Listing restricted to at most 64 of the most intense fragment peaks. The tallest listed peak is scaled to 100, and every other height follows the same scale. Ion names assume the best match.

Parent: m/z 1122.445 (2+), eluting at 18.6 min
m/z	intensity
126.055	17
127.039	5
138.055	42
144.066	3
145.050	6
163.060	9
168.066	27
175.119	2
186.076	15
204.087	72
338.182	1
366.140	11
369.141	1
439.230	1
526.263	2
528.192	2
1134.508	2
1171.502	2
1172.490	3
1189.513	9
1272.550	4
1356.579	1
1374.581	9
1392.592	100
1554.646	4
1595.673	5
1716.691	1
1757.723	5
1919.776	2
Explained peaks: Y1 (1392.592); HexNAc (204.087); HexNAc fragment (138.055); HexNAc-2H2O (168.066); HexNAc-H2O (186.076); HexHexNAc (366.140); Y0 (1189.513); Y3 (1757.723); Y2 (1595.673); HexNAc fragment (144.066); Y4 (1919.776); y4 (526.263); Hex2HexNAc (528.192); y1 (175.119); b3-H2O (369.141); y3 (439.230); y2 (338.182)
Interpretation: EEQYN[+1054.3700]STYR, good
PTMs: an N-glycan of composition HexNAc2Hex4 on N5
Molecular formula: C90H138N16O50
Share of listed intensity explained: 82%
Cleavages seen: 4 of 8
Measured neutral mass: 2242.875 Da
Order not shown by the fragments: E1-N5

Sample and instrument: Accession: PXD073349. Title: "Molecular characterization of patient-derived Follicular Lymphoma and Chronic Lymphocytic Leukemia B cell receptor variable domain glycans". The material is from Homo sapiens. The study characterises N-glycans occupying variable domain glycosylation sites of B cell receptors from patient-derived follicular lymphoma tumours, with chronic lymphocytic leukemia B cell clones as comparators. Immunoglobulins (IgG and IgM BCRs) were separated on gels and bands were digested and analysed by glycopeptide LC-MS; molecular dynamics relates glycan processing to site accessibility. Sample details: material: B cell receptor immunoglobulin (gel band); isotype: IgG. Proteolytic enzyme: trypsin. Source instrument: Orbitrap Exploris 480.